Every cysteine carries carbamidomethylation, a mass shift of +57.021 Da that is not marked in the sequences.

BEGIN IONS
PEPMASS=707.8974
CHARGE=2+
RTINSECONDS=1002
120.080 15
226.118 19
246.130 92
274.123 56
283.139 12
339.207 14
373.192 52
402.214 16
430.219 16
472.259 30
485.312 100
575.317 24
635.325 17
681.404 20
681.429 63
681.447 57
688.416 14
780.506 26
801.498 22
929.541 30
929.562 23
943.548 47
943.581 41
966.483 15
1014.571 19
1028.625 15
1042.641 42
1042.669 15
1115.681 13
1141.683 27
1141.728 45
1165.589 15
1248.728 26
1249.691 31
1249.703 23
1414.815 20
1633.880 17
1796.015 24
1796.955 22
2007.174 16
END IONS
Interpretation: ADLSVQLIALTDR
ID confidence: strong
PTMs: none
Elemental formula: C61H107N17O21
Calculated mass: 1413.7827 Da
Error: -1.8 ppm
Explained intensity: 8%
Backbone bonds with an ion: 4 of 12
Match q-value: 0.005
Order taken from the database: A1-S4, A9-R13
Annotation:
575.317 y5
801.498 y7
929.541 y8
1028.625 y9

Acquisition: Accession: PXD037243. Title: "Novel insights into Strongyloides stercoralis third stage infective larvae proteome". The biological material was derived from Strongyloides stercoralis. Conditions of this sample: material: infective third-stage larvae (iL3); time: 3 days agar plate culture; extract: RapiGest SF in TEAB lysate, tryptic digest. Protein cleavage by trypsin. Source instrument: TripleTOF 5600.